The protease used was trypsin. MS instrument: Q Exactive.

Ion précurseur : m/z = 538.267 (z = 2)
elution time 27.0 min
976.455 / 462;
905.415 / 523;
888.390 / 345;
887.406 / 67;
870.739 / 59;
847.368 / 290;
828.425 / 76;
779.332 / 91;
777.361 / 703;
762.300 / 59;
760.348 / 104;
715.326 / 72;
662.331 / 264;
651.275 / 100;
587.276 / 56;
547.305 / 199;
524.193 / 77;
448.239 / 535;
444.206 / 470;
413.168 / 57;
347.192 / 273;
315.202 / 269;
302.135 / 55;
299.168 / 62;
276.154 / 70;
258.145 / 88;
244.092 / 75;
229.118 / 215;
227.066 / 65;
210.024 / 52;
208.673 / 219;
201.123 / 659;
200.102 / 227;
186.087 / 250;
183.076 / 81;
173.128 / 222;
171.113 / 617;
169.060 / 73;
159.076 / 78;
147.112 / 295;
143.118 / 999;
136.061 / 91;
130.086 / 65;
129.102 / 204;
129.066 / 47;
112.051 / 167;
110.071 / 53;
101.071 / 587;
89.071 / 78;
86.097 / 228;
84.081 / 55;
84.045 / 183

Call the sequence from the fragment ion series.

With a charge of 2+, the precursor at m/z 538.267 amounts to 1074.519 Da as a neutral molecule.

y ladder as read from the C-terminus, with water plus a proton (19.018) as the base:
y1 147.112: +128.094 = K
y2 276.154: +129.042 = E
y3 347.192: +71.038 = A
y4 448.239: +101.047 = T
y5 547.305: +99.066 = V
y6 662.331: +115.026 = D
y7 777.361: +115.030 = D
y8 905.415: +128.054 = Q
y9 976.455: +71.040 = A
What remains between the final y ion and the whole peptide (MH+)? 99.07 = V

b series | from N-terminus | start H+ (1.007):
b2 171.113: +170.106 = a gap (could be A + V, or G + L/I, in either order)
b3 299.168: +128.055 = Q

For the matched peptide, VAQDDVTAEK, the calculated mass is 1074.519 Da.

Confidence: 99%
Interpreted peaks: 147.112 y1; 276.154 y2; 347.192 y3; 448.239 y4; 547.305 y5; 662.331 y6; 777.361 y7; 905.415 y8; 976.455 y9; 171.113 b2; 299.168 b3; 129.102 y1-18; 130.086 y1-17; 258.145 y2-18; 887.406 y8-18; 888.390 y8-17; 444.206 y8-18(2+); 143.118 a2; 173.128 internal-VT-28; 200.102 internal-AQ; 201.123 internal-VT; 244.092 internal-QD; 302.135 internal-TAE; 84.045 E-18 immonium; 84.081 K-17 immonium; 101.071 Q immonium